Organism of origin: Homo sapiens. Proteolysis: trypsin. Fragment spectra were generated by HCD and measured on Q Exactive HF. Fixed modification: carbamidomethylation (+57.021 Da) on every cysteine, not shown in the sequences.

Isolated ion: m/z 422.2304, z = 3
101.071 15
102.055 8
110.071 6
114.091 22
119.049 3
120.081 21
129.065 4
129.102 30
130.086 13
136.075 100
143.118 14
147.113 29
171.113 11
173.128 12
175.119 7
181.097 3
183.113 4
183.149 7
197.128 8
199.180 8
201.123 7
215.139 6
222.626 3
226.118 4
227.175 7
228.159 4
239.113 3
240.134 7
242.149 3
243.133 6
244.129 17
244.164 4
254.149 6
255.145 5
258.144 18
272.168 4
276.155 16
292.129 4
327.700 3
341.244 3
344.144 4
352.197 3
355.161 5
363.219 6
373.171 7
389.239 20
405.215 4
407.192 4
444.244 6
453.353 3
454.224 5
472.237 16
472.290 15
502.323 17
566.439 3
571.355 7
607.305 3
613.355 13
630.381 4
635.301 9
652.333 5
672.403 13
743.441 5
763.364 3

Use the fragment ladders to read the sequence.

Precursor m/z 422.2304, charge 3+, neutral mass 1263.669 Da.

y series, reading in from the C-terminus, initial value water plus a proton (19.018):
y1 147.113: +128.095 = K
y2 276.155: +129.042 = E
y3 389.239: +113.084 = L/I
y4 502.323: +113.084 = L/I
y5 630.381: +128.058 = Q
MH+ minus the last y ion: 634.30 = a gap that this step does not resolve

Start at 1.007 (a proton) and follow the b series from the N-terminus:
b2 244.129: +243.122 = perhaps D + K, or R + S (order unknown)
b3 373.171: +129.042 = E
b4 472.237: +99.066 = V
b5 635.301: +163.064 = Y
b6 763.364: +128.063 = Q

These steps get as far as [243.122 Da]EVYQLLEK, leaving the gaps open. Leu and Ile weigh the same, so both are written L.

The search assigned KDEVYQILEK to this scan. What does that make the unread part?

Gap 243.122 -> KD (243.122)
Total: 1263.671 Da calculated, 1263.669 Da from the precursor.

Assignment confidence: 99%
Peak labels:
101.071 → immonium Q
102.055 → immonium E
129.102 → y1-18
130.086 → y1-17
136.075 → immonium Y
147.113 → y1
199.180 → internal IL-28
215.139 → internal LE-28
226.118 → b2-18
227.175 → internal IL
242.149 → internal QI
243.133 → internal LE
244.129 → b2
258.144 → y2-18
276.155 → y2
292.129 → internal YQ
344.144 → internal DEV
355.161 → b3-18
373.171 → b3
389.239 → y3
405.215 → internal YQI
444.244 → a4
454.224 → b4-18
472.237 → b4
502.323 → y4
607.305 → a5
613.355 → y5-17
630.381 → y5
635.301 → b5
763.364 → b6